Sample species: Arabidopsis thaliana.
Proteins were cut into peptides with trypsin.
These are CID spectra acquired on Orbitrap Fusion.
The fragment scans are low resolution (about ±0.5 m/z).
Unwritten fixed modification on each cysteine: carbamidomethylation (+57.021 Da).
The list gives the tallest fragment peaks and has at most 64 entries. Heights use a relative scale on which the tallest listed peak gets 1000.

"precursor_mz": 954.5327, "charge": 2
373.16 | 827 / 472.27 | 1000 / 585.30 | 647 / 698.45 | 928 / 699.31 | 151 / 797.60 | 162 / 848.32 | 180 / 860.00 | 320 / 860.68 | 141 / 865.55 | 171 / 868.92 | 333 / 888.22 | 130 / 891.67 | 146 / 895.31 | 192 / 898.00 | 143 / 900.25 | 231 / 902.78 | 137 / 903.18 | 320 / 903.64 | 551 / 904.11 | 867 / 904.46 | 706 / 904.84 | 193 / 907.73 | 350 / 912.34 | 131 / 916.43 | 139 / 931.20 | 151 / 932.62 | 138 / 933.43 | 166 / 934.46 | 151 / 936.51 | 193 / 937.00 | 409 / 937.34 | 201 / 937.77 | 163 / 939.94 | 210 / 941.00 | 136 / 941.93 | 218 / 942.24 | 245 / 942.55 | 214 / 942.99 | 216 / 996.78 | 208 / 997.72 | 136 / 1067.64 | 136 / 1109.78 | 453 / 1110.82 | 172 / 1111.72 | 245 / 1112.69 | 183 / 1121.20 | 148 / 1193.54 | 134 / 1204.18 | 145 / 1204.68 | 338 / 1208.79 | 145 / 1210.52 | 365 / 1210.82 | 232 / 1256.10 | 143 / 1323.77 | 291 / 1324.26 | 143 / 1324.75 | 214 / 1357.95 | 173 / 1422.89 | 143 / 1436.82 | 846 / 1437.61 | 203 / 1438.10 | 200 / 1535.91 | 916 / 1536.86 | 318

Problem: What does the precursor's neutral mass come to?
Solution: Using (m/z − 1.00728) × 2, the mass is 1907.051 Da.

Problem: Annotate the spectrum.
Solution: 373.16 = y3; 585.30 = y5; 698.45 = y6; 797.60 = y7; 868.92 = y8; 996.78 = y9; 1109.78 = y10; 1208.79 = y11; 898.00 = y16²⁺; 912.34 = b8; 1111.72 = b10; 1210.52 = b11; 1323.77 = b12; 1535.91 = b14; 1193.54 = b11-NH3; 472.27 = b4 or y4; 1436.82 = y13 or b13; 699.31 = y6 M+1; 997.72 = y9 M+1; 1110.82 = y10 M+1; 1112.69 = b10 M+1; 1536.86 = b14 M+1

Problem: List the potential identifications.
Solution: IDQDNNVIQAVIIVPTR
Conf.: confident
Other possibilities: nothing close